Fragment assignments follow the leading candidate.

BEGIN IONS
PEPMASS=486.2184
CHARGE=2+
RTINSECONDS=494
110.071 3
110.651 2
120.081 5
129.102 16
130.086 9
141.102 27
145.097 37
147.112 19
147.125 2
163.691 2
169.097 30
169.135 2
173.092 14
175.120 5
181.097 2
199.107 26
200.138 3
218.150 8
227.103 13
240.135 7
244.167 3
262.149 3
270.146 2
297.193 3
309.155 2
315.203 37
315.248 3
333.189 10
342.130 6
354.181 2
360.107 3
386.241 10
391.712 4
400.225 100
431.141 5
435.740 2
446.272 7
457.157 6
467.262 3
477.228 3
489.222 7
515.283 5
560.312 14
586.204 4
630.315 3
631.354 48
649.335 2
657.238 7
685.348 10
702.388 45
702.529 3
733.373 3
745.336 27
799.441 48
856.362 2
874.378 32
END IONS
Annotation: 147.112 y1 | 218.150 y2 | 315.203 y3 | 386.241 y4 | 515.283 y5 | 630.315 y6 | 745.336 y7 | 874.378 y8 | 227.103 b2 | 342.130 b3 | 457.157 b4 | 586.204 b5 | 657.238 b6 | 129.102 y1-H2O | 130.086 y1-NH3 | 200.138 y2-H2O | 297.193 y3-H2O | 856.362 y8-H2O | 199.107 a2 | 240.135 APA internal | 360.107 EDD internal | 431.141 DDEA internal
Match: PEDDEAPAK
Assignment confidence: secure, 99%
Modifications: none; Share of listed intensity explained: 36%; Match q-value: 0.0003; Protein's organism: Homo sapiens; Neutral mass: 970.422 Da; Residues whose order the peaks leave open: none

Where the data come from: Sample origin: Homo sapiens. Recorded for this sample: material: cell lysate affinity pull-down. The digesting enzyme was trypsin. Instrument = Q Exactive Plus; fragmentation = HCD.